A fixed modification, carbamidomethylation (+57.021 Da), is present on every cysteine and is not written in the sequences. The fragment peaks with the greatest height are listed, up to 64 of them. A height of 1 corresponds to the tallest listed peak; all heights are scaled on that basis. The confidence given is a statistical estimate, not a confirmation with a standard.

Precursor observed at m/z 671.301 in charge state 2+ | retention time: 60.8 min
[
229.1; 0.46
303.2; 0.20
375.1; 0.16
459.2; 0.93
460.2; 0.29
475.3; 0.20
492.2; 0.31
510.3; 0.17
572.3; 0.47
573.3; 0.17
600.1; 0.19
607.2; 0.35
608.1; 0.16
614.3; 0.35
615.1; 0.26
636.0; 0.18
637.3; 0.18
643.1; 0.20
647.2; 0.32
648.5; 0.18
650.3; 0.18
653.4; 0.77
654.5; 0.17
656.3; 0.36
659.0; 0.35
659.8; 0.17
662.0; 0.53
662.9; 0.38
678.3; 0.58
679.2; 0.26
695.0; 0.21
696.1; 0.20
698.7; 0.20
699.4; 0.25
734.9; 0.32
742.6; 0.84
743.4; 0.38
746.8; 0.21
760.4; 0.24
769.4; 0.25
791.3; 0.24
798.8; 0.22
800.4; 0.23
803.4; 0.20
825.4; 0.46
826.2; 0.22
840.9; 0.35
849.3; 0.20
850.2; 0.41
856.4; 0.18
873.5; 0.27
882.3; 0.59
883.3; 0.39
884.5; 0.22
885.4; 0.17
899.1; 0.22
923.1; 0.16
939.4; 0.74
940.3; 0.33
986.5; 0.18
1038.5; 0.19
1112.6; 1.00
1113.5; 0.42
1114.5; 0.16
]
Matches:
* ACGLN[+0.9840]FADLM[+15.9949]GR: 0.80
* another sequence or form: 0.20
Peak assignments: y4 at 492.2; y5 at 607.2; y5+i at 608.1; y11(2+) at 636.0; b6-NH3 at 647.2; prec-H2O(2+) at 662.0; y6 at 678.3; y6+i at 679.2; y7 at 825.4; y7+i at 826.2; b8 at 850.2; y8 at 940.3

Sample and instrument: Species: Mus musculus. The sample: material: aortic arch; genotype: Ldlr knockout; medium: high-fat diet; time: 15 weeks of treatment; treatment: control antisense oligonucleotide (ASO-CT). Enzymatic digestion was performed using trypsin. Instrument: Orbitrap Fusion Lumos (fragmentation by CID). Expect fragment mass errors of up to 0.5 m/z.